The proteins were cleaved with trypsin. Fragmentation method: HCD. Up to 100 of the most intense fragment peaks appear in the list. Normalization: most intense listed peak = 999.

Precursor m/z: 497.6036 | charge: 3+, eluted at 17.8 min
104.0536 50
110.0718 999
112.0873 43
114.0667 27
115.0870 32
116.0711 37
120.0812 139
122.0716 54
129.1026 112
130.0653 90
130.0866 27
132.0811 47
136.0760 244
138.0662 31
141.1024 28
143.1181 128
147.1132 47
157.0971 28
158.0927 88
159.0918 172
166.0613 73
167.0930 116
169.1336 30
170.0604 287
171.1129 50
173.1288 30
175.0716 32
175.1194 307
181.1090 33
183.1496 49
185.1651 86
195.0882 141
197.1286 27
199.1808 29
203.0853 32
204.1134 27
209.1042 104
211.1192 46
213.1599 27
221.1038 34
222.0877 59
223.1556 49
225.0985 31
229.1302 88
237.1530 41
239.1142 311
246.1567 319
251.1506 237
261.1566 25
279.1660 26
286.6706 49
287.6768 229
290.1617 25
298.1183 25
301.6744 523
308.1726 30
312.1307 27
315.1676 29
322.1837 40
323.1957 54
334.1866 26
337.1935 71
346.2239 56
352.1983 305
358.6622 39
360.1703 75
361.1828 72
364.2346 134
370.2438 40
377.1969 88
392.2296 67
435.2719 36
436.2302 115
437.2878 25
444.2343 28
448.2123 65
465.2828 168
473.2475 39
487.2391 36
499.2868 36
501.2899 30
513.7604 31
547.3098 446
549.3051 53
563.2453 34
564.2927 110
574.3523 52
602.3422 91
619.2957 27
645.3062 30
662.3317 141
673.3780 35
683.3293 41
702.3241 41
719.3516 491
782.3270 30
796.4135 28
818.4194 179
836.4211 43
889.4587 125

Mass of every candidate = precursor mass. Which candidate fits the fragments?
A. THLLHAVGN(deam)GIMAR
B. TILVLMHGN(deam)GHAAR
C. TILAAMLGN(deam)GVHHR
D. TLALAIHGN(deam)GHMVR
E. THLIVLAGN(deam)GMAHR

Option A: THLLHAVGN(deam)GIMAR.

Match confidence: almost certain
Peak annotations: 104.0536 (Imm-M), 110.0718 (Imm-H), 112.0873 (Imm-R-NH3), 129.1026 (internal VG-CO), 143.1181 (internal AV-CO), 157.0971 (internal VG), 158.0927 (y1-NH3), 171.1129 (internal AV), 175.1194 (y1), 181.1090 (internal HA-CO), 203.0853 (internal MA), 209.1042 (internal HA), 211.1192 (a2), 221.1038 (b2-H2O), 223.1556 (internal HL-CO), 229.1302 (y2-NH3), 239.1142 (b2), 246.1567 (y2), 251.1506 (internal HL), 301.6744 (b5 2+), 308.1726 (internal HAV), 334.1866 (b3-H2O), 337.1935 (b6 2+), 352.1983 (b3), 360.1703 (y3-NH3), 364.2346 (internal HLL), 377.1969 (y3), 435.2719 (internal LLHA), 437.2878 (a4), 465.2828 (b4), 513.7604 (y10 2+), 602.3422 (b5), 645.3062 (y6-NH3), 662.3317 (y6), 673.3780 (b6), 702.3241 (y7-NH3), 719.3516 (y7), 818.4194 (y8), 889.4587 (y9)